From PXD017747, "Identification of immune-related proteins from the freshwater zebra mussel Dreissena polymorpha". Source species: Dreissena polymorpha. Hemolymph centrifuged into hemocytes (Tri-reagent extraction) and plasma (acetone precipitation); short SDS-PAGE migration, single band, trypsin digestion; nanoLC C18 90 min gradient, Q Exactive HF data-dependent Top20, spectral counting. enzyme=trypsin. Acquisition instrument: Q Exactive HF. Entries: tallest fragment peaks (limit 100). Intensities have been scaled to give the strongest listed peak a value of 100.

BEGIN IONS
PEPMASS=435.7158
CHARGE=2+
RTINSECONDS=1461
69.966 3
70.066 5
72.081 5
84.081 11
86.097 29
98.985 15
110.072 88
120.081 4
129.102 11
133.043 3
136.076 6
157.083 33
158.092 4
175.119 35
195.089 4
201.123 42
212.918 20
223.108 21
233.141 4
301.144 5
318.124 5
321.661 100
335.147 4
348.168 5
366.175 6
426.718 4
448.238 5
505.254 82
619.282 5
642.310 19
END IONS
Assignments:
- y_1, 175.119
- y_2, 335.147
- y_3, 448.238
- y_4, 505.254
- y_5, 642.310
- y_5(2+), 321.661
- b_3, 366.175
- y_1-NH3, 158.092
- y_2-NH3, 318.124
- b_3-H2O, 348.168
- a_2, 201.123
- prec-H2O(2+), 426.718
- int. HG, 195.089
- Imm-L/I, 86.097
- Imm-H, 110.072
- Imm-C(cam), 133.043
Potential peptides:
1. DIHGLC[Carbamidomethyl]R (99%)
Modifications: carbamidomethylation on C6
Chemical formula: C35H59N13O11S
Monoisotopic mass: 869.4178 Da
Bond coverage: 5 of 6
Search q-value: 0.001
Order taken from the database: D1-I2